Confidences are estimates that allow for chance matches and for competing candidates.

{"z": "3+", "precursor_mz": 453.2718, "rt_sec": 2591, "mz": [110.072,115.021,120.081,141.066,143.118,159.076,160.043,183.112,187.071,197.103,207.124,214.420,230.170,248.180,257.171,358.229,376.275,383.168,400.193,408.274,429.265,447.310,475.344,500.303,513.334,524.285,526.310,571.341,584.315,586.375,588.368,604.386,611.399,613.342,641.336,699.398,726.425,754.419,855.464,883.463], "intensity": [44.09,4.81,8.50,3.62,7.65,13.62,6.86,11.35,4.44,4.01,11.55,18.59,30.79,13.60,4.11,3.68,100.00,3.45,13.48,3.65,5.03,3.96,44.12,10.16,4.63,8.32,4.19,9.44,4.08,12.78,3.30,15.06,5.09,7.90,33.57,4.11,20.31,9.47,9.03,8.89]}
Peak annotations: 376.275 is y1, 475.344 is y2, 604.386 is y3, 586.375 is y9++, 187.071 is b2, 400.193 is b4, 584.315 is b6, 641.336 is b7, 754.419 is b8, 883.463 is b9, 383.168 is b4-NH3, 159.076 is a2, 613.342 is a7, 726.425 is a8, 855.464 is a9, 230.170 is tag ion
Top candidate: DAGRIAGLEVK[TMT6plex] [very high, 99%]
Modified residues: a TMT 6/10/11-plex tag on K11
Molecular formula: C56[13C]4H105N16[15N]O18
Calculated mass: 1356.7928 Da
Mass error: +0.6 ppm
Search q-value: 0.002
Order not shown by the fragments: D1-A2, G3-R4, I5-A6

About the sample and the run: Protease for the digest: trypsin.